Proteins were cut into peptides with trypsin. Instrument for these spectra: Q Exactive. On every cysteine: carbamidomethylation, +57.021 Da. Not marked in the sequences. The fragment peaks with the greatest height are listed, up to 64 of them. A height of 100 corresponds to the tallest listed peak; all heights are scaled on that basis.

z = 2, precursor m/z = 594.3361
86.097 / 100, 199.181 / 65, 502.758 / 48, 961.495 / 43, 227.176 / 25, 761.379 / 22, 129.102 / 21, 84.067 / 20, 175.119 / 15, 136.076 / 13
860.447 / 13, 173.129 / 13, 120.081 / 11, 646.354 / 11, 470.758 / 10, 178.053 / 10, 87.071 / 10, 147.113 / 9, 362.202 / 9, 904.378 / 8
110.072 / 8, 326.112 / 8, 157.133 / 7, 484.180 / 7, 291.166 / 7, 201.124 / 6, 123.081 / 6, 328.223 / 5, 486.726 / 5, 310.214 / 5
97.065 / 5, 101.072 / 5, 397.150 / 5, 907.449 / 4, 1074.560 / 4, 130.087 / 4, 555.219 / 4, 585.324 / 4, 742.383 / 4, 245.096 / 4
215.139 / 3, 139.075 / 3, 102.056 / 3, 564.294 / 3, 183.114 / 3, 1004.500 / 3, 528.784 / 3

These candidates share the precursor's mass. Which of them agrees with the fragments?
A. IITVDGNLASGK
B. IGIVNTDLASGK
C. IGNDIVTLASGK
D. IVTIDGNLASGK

Answer: A
Counting the matched b and y ions gives 9 for A, 4 for B, 4 for C and 6 for D.

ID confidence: 0.99
What each peak is:
ion	m/z
L/I immonium	86.097
y1-H2O	129.102
y1-NH3	130.087
y1	147.113
internal-TV-CO	173.129
internal-TV-H2O	183.114
a2	199.181
internal-TV	201.124
internal-IT	215.139
b2	227.176
y3	291.166
b3-H2O	310.214
b3	328.223
y4	362.202
y11-H2O++	528.784
parent-H2O++	585.324
y7	646.354
y8	761.379
y9	860.447
y10	961.495